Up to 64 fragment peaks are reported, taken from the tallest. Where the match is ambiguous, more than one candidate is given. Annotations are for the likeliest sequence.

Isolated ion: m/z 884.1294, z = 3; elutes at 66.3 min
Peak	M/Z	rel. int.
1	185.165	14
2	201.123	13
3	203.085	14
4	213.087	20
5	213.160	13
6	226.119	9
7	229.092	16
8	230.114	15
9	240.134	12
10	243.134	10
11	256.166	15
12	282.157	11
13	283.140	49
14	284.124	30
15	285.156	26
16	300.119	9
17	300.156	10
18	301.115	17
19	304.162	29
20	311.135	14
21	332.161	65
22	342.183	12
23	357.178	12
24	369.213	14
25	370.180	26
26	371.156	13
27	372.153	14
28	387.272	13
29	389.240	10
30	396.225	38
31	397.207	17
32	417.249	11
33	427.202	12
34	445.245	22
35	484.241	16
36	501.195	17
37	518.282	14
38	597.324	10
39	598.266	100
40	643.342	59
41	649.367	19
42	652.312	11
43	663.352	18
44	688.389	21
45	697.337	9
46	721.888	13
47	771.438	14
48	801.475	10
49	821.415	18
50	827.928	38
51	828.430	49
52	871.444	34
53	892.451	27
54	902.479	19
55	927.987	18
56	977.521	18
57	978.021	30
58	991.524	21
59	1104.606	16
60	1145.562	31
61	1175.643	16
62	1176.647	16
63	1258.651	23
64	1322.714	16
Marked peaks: y2+ 304.162; y5+ 643.342; y6+ 771.438; y7+ 902.479; y9+ 1145.562; y10+ 1258.651; y12++ 721.888; y14++ 827.928; y15++ 871.444; y16++ 927.987; y17++ 977.521; b3+ 370.180; b4+ 427.202; b6+ 598.266; b7+ 697.337; a3+ 342.183; internal GNG 229.092; internal GVV 256.166; internal PDA 284.124; internal IGN 285.156; internal SPD 300.119; internal DAL 300.156; internal INE 357.178; internal SPDA 371.156; internal PDAL 397.207; y14++ M+1 828.430; y17++ M+1 978.021
Call: C[+39.9949]IIGNGVVLSPDALINEMKPLEER (0.70)
Observed mass: 2649.366 Da

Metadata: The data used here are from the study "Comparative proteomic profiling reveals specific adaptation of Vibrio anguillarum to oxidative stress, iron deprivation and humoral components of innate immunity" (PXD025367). The sample under study is from Vibrio anguillarum. Cleavage enzyme: trypsin. MS/MS on Q Exactive, fragmentation by HCD.